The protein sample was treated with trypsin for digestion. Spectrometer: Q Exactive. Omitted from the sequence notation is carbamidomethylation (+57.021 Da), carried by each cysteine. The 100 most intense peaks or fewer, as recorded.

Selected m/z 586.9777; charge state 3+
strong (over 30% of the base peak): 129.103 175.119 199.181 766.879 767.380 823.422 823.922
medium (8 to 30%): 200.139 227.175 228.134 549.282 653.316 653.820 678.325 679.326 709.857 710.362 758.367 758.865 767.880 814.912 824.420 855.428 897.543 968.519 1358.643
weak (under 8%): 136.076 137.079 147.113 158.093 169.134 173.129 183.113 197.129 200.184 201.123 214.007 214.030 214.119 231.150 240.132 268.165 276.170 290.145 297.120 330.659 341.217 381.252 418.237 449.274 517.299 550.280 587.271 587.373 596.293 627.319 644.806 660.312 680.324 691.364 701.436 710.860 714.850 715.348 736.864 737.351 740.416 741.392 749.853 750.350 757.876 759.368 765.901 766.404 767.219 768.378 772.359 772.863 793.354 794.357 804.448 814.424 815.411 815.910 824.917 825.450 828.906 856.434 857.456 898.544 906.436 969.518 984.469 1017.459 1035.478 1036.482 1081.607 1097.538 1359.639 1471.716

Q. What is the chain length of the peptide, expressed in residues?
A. 14 residues.

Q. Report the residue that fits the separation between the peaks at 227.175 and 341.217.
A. Gap 114.042: asparagine (N), residue mass 114.043.

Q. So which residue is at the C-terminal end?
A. Arginine, R.

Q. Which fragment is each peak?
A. 158.093 y1-NH3, 175.119 y1, 199.181 a2, 200.139 int LN-CO, 200.184 a2 isotope, 227.175 b2, 228.134 int LN, 290.145 y2, 330.659 y5-H2O^2, 341.217 b3, 418.237 y3, 549.282 y4, 596.293 y9^2, 644.806 y10-NH3^2, 653.316 y10^2, 653.820 y10^2 isotope, 660.312 y5-H2O, 678.325 y5, 679.326 y5 isotope, 680.324 y5 2nd isotope, 709.857 y11^2, 710.362 y11^2 isotope, 710.860 y11^2 2nd isotope, 757.876 y12-H2O^2, 758.367 y12-NH3^2, 758.865 y12-NH3^2 isotope, 759.368 y12-NH3^2 2nd isotope, 766.879 y12^2, 767.380 y12^2 isotope, 767.880 y12^2 2nd isotope, 768.378 y12^2 3rd isotope, 793.354 y6, 794.357 y6 isotope, 814.912 y13-NH3^2, 815.411 y13-NH3^2 isotope, 815.910 y13-NH3^2 2nd isotope, 823.422 y13^2, 823.922 y13^2 isotope, 824.420 y13^2 2nd isotope, 824.917 y13^2 3rd isotope, 906.436 y7, 1017.459 y8-H2O, 1035.478 y8, 1036.482 y8 isotope, 1081.607 b9

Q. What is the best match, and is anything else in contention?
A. ILNLNRELDEMKDR
How sure: 99%

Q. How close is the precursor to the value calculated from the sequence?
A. The m/z calculates to 586.9771, so the error is +1.1 ppm.

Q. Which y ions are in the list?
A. y1, y2, y3, y4, y5, y6, y7, y8, y9, y10, y11, y12 and y13.

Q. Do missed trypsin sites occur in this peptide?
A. 2 missed, following R6 and K12.